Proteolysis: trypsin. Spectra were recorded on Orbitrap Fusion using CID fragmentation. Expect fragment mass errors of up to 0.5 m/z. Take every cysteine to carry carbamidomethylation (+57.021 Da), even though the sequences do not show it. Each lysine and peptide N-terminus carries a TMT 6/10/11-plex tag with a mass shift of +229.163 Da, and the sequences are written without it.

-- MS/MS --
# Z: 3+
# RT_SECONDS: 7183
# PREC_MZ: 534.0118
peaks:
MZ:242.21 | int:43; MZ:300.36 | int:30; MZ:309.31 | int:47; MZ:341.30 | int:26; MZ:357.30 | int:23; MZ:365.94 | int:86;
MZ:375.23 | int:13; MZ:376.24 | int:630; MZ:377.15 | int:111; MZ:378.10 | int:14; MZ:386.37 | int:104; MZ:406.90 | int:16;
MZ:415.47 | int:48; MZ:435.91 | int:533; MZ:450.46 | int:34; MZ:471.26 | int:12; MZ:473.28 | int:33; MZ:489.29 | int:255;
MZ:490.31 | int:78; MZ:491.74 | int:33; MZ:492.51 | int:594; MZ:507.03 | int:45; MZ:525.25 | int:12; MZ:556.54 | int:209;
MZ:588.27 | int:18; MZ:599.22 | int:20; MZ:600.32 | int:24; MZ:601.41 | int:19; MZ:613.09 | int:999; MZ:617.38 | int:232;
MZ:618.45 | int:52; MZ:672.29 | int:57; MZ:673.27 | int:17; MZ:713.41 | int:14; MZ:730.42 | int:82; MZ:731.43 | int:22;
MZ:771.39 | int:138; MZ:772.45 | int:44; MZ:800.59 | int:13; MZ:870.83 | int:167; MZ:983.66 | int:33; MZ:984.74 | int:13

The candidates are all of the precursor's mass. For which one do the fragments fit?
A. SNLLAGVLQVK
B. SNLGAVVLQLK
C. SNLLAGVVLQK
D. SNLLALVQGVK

(B)
Match counts for b and y ions: 1 for A, 12 for B, 4 for C and 1 for D.

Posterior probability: 99%
Peaks accounted for: 309.31 = y3^2+, 365.94 = y4^2+, 376.24 = y1, 377.15 = y1 13C, 386.37 = b6^2+, 415.47 = y5^2+, 435.91 = b7^2+, 489.29 = y2, 490.31 = y2 13C, 492.51 = b8^2+, 556.54 = b9^2+, 600.32 = y3-NH3, 613.09 = b10^2+, 617.38 = y3, 618.45 = y3 13C, 672.29 = b5, 673.27 = b5 13C, 730.42 = y4, 731.43 = y4 13C, 771.39 = b6, 772.45 = b6 13C, 983.66 = b8, 984.74 = b8 13C